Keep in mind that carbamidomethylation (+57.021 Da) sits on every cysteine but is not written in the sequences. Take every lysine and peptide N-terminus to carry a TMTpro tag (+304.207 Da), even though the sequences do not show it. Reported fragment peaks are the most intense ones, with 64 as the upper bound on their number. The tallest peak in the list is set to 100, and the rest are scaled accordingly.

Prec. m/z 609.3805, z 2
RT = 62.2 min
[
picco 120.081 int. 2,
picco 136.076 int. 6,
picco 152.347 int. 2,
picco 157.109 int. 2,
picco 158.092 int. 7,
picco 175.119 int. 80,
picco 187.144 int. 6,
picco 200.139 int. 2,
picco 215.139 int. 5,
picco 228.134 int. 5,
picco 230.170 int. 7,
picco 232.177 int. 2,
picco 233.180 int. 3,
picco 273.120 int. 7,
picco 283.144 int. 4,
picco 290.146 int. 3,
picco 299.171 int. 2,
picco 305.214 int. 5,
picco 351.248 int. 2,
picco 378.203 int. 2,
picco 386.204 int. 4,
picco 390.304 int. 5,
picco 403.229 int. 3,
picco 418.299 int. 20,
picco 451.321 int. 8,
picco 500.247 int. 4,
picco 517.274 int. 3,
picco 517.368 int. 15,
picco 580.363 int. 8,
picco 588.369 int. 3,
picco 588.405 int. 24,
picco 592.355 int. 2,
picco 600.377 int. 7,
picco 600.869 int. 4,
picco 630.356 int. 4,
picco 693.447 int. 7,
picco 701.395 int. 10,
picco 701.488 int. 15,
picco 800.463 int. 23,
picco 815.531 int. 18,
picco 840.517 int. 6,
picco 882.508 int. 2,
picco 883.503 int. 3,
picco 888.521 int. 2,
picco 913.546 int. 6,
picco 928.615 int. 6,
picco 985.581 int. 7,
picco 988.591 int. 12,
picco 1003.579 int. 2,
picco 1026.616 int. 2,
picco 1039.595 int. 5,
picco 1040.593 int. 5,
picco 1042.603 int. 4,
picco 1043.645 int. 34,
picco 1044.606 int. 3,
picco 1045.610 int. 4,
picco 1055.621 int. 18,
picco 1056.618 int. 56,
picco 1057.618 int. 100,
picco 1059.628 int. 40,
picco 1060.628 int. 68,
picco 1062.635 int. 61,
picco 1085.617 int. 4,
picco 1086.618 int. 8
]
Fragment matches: 157.109 = y1-H2O, 158.092 = y1-NH3, 175.119 = y1, 273.120 = y2-NH3, 290.146 = y2, 299.171 = int ALN, 305.214 = tag ion, 386.204 = y3-NH3, 390.304 = a1, 403.229 = y3, 418.299 = b1, 500.247 = y4-NH3, 517.274 = y4, 517.368 = b2, 588.405 = b3, 600.377 = precursor-H2O++, 600.869 = precursor-NH3++, 630.356 = y5, 701.395 = y6, 701.488 = b4, 800.463 = y7, 815.531 = b5, 928.615 = b6, 1026.616 = b7-NH3, 1043.645 = b7
Proposed peptide: LVALNLDR, 0.99
Mods: only the fixed ones; Molecular formula: C48[13C]7H97N13[15N]2O15; Theoretical neutral mass: 1216.7464 Da; Mass error: +0.0 ppm; Explained intensity: 38%; Bonds covered: 7 of 7; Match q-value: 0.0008; Protein: Small ribosomal subunit protein bS16m (Mrps16, Q9CPX7); Position in protein: 65-72; Species: Mus musculus

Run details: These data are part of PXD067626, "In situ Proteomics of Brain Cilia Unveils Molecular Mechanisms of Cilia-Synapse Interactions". The sample was obtained from Mus musculus. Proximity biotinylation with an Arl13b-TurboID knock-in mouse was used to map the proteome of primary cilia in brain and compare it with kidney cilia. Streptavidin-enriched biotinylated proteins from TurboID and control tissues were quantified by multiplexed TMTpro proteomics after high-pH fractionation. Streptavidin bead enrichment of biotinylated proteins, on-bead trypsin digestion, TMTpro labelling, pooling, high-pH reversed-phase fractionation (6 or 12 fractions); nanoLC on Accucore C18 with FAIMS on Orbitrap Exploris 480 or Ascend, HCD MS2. enzyme=trypsin. Peptides were fragmented with HCD.